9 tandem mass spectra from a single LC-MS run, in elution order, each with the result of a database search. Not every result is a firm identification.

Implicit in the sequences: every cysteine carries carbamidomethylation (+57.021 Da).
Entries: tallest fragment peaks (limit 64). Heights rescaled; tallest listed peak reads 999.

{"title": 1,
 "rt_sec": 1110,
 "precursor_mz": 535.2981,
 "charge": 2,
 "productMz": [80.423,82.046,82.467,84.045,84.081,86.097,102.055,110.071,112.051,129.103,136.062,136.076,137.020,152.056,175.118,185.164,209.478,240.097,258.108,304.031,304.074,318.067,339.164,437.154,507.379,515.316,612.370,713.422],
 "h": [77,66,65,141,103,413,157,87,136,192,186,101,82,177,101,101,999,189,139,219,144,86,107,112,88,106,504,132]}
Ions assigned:
imm(E-H2O)	84.045
imm(K-NH3)	84.081
a_1	102.055
y_1-H2O	129.103
b_2-H2O	240.097
b_2	258.108
b_3-H2O	339.164
y_5	515.316
y_6	612.370
y_7	713.422
Rank 1: EQVTPPTAVK
ID confidence: good, 90%
PTMs: none | Error: +0.1 ppm | Bonds covered: 4 of 9 | Order not shown by the fragments: E1-Q2, P6-K10

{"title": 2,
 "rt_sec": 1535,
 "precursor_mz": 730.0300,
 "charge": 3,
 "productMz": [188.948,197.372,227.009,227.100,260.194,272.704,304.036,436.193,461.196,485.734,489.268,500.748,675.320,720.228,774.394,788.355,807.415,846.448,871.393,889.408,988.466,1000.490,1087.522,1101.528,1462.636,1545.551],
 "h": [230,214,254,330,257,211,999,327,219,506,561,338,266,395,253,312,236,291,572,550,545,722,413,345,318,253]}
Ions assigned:
int(PE)	227.100
b_9-H2O++	436.193
b_10-H2O++	485.734
y_5	489.268
y_10++	500.748
y_7	675.320
y_8	774.394
b_8	788.355
b_9-H2O	871.393
b_9	889.408
b_10	988.466
y_10	1000.490
b_11	1087.522
y_11	1101.528
Rank 1: REESSAGATVVTPEVGEPSGTK
ID confidence: good, 90%
PTMs: none | Error: +1.2 ppm | Bonds covered: 8 of 21 | Order not shown by the fragments: R1-A8, P13-E14, G16-E17, P18-K22

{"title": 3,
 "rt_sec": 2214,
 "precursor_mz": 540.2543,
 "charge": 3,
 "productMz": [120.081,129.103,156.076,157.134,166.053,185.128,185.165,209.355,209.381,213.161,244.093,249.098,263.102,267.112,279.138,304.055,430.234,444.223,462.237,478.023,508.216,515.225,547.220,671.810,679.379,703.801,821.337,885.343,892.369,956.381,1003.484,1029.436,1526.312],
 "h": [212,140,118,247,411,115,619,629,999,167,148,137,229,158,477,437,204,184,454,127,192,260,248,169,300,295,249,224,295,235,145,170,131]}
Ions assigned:
imm(F)	120.081
a_2	185.165
b_2	213.161
y_4-CH4SO	444.223
y_4	508.216
y_9-CH4SO++	515.225
y_9++	547.220
y_12++	703.801
y_7-CH4SO	821.337
y_7	885.343
y_8	956.381
y_9-CH4SO	1029.436
Rank 1: VIAIEHADFDGM[Oxidation]ER
ID confidence: good, 90%
PTMs: oxidation on M12 | Error: -2.9 ppm | Bonds covered: 5 of 13 | Order not shown by the fragments: V1-I2, A3-E5, D8-D10, G11-R14

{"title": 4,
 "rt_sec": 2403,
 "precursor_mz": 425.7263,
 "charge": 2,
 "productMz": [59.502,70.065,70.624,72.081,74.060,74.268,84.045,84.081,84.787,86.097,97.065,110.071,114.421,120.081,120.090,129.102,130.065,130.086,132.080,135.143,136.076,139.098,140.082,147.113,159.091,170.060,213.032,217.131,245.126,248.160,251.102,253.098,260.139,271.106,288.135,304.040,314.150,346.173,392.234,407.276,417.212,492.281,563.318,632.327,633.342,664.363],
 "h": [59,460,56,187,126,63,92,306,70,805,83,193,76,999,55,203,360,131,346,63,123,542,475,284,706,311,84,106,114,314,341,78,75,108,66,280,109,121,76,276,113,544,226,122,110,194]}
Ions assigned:
imm(P)	70.065
imm(T)	74.060
imm(K-NH3)	84.081
imm(F)	120.081
y_1-H2O	129.102
y_1-NH3	130.086
y_1	147.113
imm(W)	159.091
y_2	248.160
a_2	260.139
b_2	288.135
int(PFT)	346.173
parent-NH3++	417.212
y_4	492.281
y_5	563.318
y_6	664.363
Rank 1: WTAPFTK
ID confidence: firm, 99%
PTMs: none | Error: -0.5 ppm | Bonds covered: 5 of 6 | Order not shown by the fragments: P4-F5

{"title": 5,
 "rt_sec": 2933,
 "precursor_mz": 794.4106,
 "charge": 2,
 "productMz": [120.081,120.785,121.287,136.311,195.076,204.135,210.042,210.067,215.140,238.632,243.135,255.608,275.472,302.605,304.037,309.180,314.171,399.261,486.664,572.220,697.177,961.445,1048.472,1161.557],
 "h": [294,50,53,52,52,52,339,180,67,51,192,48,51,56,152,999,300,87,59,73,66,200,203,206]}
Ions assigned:
y_2	204.135
a_2	215.140
b_2	243.135
b_3	314.171
int(PESEE)	572.220
y_9	961.445
y_10	1048.472
y_11	1161.557
Rank 1: LEAILSPESEESVGK
ID confidence: good, 90%
PTMs: none | Error: +1.7 ppm | Bonds covered: 6 of 14 | Order not shown by the fragments: L1-E2, P7-V13, G14-K15

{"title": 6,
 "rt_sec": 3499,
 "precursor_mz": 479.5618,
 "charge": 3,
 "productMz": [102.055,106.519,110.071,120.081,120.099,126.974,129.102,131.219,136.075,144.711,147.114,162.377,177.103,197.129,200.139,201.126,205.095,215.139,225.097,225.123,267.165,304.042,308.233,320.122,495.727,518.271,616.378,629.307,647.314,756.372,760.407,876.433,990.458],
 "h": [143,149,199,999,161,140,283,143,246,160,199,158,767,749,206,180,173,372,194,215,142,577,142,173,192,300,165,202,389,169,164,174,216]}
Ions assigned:
a_1	102.055
imm(H)	110.071
imm(F)	120.081
y_1-H2O	129.102
y_1	147.114
y_3-H2O++	177.103
int(GF)	205.095
a_2	215.139
int(SH)	225.097
b_2-H2O	225.123
y_8++	495.727
y_4	518.271
y_5-H2O	629.307
y_5	647.314
y_6	760.407
y_8	990.458
Rank 1: ELGFDDIEFSHK
ID confidence: good, 90%
PTMs: none | Error: +1.1 ppm | Bonds covered: 5 of 11 | Order not shown by the fragments: E1-F4, F9-H11

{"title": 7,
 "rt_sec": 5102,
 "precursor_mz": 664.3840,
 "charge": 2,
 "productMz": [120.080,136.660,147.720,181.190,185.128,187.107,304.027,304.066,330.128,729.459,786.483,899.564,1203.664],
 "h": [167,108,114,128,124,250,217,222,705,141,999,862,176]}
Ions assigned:
int(LA)	185.128
a_2	187.107
b_3	330.128
y_7	729.459
y_8	786.483
y_9	899.564
Rank 1: VDDVLGSGLALLR
ID confidence: good, 90%
PTMs: none | Error: +2.1 ppm | Bonds covered: 4 of 12 | Order not shown by the fragments: V1-D3, S7-R13

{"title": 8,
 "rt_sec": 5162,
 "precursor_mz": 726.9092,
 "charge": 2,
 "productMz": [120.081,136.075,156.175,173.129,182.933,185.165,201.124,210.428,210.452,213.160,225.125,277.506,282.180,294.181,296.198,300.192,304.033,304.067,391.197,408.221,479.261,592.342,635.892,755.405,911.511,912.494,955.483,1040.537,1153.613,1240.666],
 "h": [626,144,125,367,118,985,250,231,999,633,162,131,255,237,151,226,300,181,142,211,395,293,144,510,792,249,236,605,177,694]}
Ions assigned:
imm(F)	120.081
imm(Y)	136.075
int(LS-CO)	173.129
a_2	185.165
int(LS)	201.124
b_2	213.160
b_3-H2O	282.180
y_2	294.181
b_3	300.192
y_3-NH3	391.197
y_3	408.221
y_4	479.261
y_5	592.342
y_6	755.405
y_8	911.511
y_9	1040.537
y_10	1153.613
y_11	1240.666
Rank 1: VLSLEGVYLANFK
ID confidence: firm, 99%
PTMs: none | Error: +1.0 ppm | Bonds covered: 9 of 12 | Order not shown by the fragments: V1-L2, G6-V7, F12-K13

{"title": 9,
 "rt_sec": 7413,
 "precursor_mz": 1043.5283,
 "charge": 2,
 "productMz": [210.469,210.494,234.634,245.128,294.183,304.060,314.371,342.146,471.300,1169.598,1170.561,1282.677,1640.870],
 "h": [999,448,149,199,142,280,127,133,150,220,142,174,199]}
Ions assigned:
y_2	294.183
b_3-H2O	342.146
y_10	1169.598
y_11	1282.677
Rank 1: DPFSPFLLYLQDAVGEFK
ID confidence: tentative, 60%

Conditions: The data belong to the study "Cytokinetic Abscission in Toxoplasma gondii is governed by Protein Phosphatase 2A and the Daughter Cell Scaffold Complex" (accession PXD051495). Organism: Toxoplasma gondii. Proteolysis was carried out with trypsin. Analysis was carried out on Q Exactive HF.